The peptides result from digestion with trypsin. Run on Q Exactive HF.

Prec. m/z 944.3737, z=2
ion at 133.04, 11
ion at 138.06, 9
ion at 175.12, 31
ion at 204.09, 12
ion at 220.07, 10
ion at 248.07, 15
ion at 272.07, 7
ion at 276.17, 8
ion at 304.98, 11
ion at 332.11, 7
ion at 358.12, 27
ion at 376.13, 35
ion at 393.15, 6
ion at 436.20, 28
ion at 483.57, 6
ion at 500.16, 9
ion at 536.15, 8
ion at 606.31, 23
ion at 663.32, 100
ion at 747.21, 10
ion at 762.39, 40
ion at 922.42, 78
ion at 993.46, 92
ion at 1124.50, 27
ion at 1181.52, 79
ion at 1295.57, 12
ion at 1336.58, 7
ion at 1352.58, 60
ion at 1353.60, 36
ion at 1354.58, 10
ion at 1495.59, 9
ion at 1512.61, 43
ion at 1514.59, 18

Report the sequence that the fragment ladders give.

The precursor ion (m/z 944.3737, charge 2+) has a neutral mass of 1886.733 Da.

The y series is read from the C-terminus and starts from water plus a proton (19.018):
y1 175.12: +156.10 = R
y2 276.17: +101.05 = T
y3 436.20: +160.03 = C(+57.02)
y5 606.31: +170.11 = a gap, perhaps A + V, or G + L/I
y6 663.32: +57.01 = G
y7 762.39: +99.07 = V
y8 922.42: +160.03 = C(+57.02)
y9 993.46: +71.04 = A
y10 1124.50: +131.04 = M
y11 1181.52: +57.02 = G
y12 1295.57: +114.05 = N
y13 1352.58: +57.01 = G
y14 1512.61: +160.03 = C(+57.02)
The whole peptide (MH+) lies 375.13 above the last y ion, matching an unassigned stretch

b ions, from the N-terminus, starting at a proton (1.007):
b2 248.07: +247.06 = a gap, perhaps C(+57.02) + S
b3 376.13: +128.06 = Q
b4 536.15: +160.02 = C(+57.02)

Putting the steps together: {247.06}QC(cam)GNGMAC(cam)VG{170.11}C(cam)TR. This is not a full sequence.

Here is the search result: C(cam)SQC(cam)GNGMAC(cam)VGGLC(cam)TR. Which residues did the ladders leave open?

247.06: C(cam)S, 247.063 by calculation
170.11: GL, 170.106 by calculation
The peptide's calculated mass is 1886.731 Da.

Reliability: 0.99
Peak identities: 175.12: y1 | 276.17: y2 | 436.20: y3 | 606.31: y5 | 663.32: y6 | 762.39: y7 | 922.42: y8 | 993.46: y9 | 1124.50: y10 | 1181.52: y11 | 1295.57: y12 | 1352.58: y13 | 1512.61: y14 | 248.07: b2 | 376.13: b3 | 536.15: b4 | 1495.59: y14-NH3 | 358.12: b3-H2O | 747.21: b7-NH3 | 133.04: a1 | 220.07: a2